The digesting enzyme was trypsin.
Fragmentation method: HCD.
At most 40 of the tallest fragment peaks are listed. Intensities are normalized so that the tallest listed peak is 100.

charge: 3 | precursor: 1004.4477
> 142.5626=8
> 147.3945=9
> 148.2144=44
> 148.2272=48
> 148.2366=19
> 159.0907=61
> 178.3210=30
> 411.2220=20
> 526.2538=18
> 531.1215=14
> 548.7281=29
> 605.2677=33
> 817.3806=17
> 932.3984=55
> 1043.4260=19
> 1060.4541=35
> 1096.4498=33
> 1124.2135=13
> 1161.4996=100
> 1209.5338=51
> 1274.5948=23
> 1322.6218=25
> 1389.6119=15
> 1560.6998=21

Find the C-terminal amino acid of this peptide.
Lysine, symbol K.

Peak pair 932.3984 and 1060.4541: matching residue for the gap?
A residue mass of 128.0586, that of glutamine (Q), matches the observed gap of 128.0557.

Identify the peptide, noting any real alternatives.
AEWPEHM(+15.99)QALLENGDITQDQYDTYK
Posterior probability: 99%

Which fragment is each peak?
y9 (1161.50); imm(W) (159.09); y7 (932.40); b10 (1209.53); y8 (1060.45); b10(2+) (605.27); b9 (1096.45); b9(2+) (548.73); b11 (1322.62); y10 (1274.59); y13 (1560.70); y3 (411.22); y8-NH3 (1043.43); y4 (526.25); y6 (817.38); y11 (1389.61)

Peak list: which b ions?
b9, b10 and b11.

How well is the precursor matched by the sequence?
Error -2.6 ppm vs. calculated m/z 1004.4503.

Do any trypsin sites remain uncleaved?
None.